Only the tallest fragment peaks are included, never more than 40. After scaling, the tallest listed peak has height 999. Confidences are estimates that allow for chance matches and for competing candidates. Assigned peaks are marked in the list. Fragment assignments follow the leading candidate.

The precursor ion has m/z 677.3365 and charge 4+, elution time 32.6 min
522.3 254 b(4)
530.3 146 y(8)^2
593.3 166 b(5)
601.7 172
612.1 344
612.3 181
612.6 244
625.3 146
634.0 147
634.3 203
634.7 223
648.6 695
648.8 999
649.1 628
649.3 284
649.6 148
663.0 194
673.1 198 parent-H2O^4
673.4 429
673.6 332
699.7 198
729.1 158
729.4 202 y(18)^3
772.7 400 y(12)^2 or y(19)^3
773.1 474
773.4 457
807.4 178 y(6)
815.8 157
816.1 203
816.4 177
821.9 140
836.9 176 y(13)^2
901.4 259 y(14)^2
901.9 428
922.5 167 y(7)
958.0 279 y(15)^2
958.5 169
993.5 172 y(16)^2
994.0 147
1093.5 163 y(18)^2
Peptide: DFKMAQALEELRSQHDEQVRLY (confident)
Modifications: none
Share of listed intensity explained: 25%
Bonds covered: 9 of 21
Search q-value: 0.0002
Source protein: Lamin-B2 (LMNB2, Q03252)
Taxon: Homo sapiens
Observed mass: 2705.317 Da

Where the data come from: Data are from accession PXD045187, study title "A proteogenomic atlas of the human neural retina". organism=Homo sapiens. Recorded for this sample: material: neural retina; clinical group: healthy (no visual impairment). Digestion protease: chymotrypsin. Which instrument? timsTOF Pro 2. Fragments were measured at unit resolution, so match them within 0.5 m/z.